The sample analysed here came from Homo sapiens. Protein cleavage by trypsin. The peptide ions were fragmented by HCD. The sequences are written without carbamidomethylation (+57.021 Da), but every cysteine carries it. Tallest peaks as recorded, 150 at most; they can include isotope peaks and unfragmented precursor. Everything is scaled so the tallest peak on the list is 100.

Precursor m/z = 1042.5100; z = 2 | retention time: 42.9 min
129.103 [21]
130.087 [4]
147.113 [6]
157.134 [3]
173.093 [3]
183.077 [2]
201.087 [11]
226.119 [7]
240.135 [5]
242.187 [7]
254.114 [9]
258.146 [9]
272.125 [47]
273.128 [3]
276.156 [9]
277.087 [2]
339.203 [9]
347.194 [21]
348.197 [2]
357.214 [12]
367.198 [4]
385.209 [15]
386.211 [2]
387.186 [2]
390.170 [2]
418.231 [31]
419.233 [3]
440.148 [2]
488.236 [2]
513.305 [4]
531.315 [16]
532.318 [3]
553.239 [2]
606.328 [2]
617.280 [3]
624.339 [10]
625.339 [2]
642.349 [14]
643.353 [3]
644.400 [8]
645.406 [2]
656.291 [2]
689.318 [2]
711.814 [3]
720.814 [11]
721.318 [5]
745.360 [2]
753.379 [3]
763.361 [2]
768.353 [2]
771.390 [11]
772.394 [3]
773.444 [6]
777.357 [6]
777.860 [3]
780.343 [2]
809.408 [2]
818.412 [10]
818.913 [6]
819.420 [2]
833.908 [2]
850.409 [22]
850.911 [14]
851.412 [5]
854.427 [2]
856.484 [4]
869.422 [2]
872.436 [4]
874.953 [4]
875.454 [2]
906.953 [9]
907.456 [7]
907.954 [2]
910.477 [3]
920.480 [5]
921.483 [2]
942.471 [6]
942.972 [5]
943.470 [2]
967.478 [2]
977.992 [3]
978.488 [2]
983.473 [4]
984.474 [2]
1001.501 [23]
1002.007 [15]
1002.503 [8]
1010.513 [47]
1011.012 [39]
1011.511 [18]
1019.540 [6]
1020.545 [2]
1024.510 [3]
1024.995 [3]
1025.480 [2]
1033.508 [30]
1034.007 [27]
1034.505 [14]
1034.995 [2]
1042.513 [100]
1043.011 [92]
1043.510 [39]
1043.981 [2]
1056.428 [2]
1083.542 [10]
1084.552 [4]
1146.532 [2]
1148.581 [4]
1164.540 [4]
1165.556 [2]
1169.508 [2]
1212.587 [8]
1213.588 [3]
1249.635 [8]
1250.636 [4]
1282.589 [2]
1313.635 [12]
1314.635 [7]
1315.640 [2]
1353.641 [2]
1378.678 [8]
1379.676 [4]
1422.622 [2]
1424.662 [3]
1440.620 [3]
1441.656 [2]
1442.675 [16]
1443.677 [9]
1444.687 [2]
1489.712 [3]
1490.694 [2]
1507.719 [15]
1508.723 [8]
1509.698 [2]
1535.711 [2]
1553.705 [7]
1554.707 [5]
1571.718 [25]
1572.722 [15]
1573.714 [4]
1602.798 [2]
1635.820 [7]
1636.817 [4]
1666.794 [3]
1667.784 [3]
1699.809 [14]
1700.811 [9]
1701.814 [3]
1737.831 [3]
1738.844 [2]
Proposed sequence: EAAIKEETEYM(+15.99)ELLAAEK 0.99
Modifications: oxidation on M11; Calculated monoisotopic mass: 2083.0031 Da; Precursor error: +1.1 ppm; Explained intensity: 91%; Species: Homo sapiens; Residues whose order the peaks leave open: none
Explained peaks:
* 147.113 = y1
* 276.156 = y2
* 347.194 = y3
* 418.231 = y4
* 531.315 = y5
* 644.400 = y6
* 773.444 = y7
* 920.480 = y8
* 1083.542 = y9
* 1212.587 = y10
* 1313.635 = y11
* 1442.675 = y12
* 1571.718 = y13
* 1699.809 = y14
* 850.409 = y14^2
* 906.953 = y15^2
* 942.471 = y16^2
* 977.992 = y17^2
* 201.087 = b2
* 272.125 = b3
* 385.209 = b4
* 513.305 = b5
* 642.349 = b6
* 771.390 = b7
* 872.436 = b8
* 1164.540 = b10
* 656.291 = b11^2
* 1440.620 = b12
* 720.814 = b12^2
* 1553.705 = b13
* 777.357 = b13^2
* 1666.794 = b14
* 833.908 = b14^2
* 1737.831 = b15
* 869.422 = b15^2
* 129.103 = y1-18
* 130.087 = y1-17
* 258.146 = y2-18
* 856.484 = y8-64
* 1019.540 = y9-64
* 1148.581 = y10-64
* 1249.635 = y11-64
* 1378.678 = y12-64
* 1424.662 = y12-18
* 1507.719 = y13-64
* 1635.820 = y14-64
* 818.412 = y14-64^2
* 874.953 = y15-64^2
* 910.477 = y16-64^2
* 183.077 = b2-18
* 254.114 = b3-18
* 367.198 = b4-18
* 624.339 = b6-18
* 753.379 = b7-18
* 854.427 = b8-18
* 983.473 = b9-18
* 1146.532 = b10-18
* 1422.622 = b12-18
* 711.814 = b12-18^2
* 1489.712 = b13-64
* 1535.711 = b13-18
* 768.353 = b13-18^2
* 1602.798 = b14-64
* 173.093 = a2
* 357.214 = a4
* 1010.513 = p-64^2
* 1033.508 = p-18^2
* 1042.513 = p^2
* 242.187 = int. IK
* 277.087 = int. M(+15.99)E
* 387.186 = int. KEE
* 390.170 = int. M(+15.99)EL
* 440.148 = int. EYM(+15.99)
* 488.236 = int. KEET
* 553.239 = int. YM(+15.99)EL
* 273.128 = b3 isotope
* 348.197 = y3 isotope
* 386.211 = b4 isotope
* 419.233 = y4 isotope
* 532.318 = y5 isotope
* 625.339 = b6-18 isotope
* 643.353 = b6 isotope
* 645.406 = y6 isotope
* 721.318 = b12^2 isotope
* 772.394 = b7 isotope
* 777.860 = b13^2 isotope
* 818.913 = y14-64^2 isotope
* 819.420 = y14-64^2 2nd isotope
* 850.911 = y14^2 isotope
* 851.412 = y14^2 2nd isotope
* 875.454 = y15-64^2 isotope
* 907.456 = y15^2 isotope
* 907.954 = y15^2 2nd isotope
* 921.483 = y8 isotope
* 942.972 = y16^2 isotope
* 943.470 = y16^2 2nd isotope
* 978.488 = y17^2 isotope
* 984.474 = b9-18 isotope
* 1011.012 = p-64^2 isotope
* 1011.511 = p-64^2 2nd isotope
* 1020.545 = y9-64 isotope
* 1034.007 = p-18^2 isotope
* 1034.505 = p-18^2 2nd isotope
* 1043.011 = p^2 isotope
* 1043.510 = p^2 2nd isotope
* 1084.552 = y9 isotope
* 1213.588 = y10 isotope
* 1250.636 = y11-64 isotope
* 1314.635 = y11 isotope
* 1315.640 = y11 2nd isotope
* 1379.676 = y12-64 isotope
* 1443.677 = y12 isotope
* 1444.687 = y12 2nd isotope
* 1508.723 = y13-64 isotope
* 1554.707 = b13 isotope
* 1572.722 = y13 isotope
* 1573.714 = y13 2nd isotope
* 1636.817 = y14-64 isotope
* 1667.784 = b14 isotope
* 1700.811 = y14 isotope
* 1701.814 = y14 2nd isotope
* 1738.844 = b15 isotope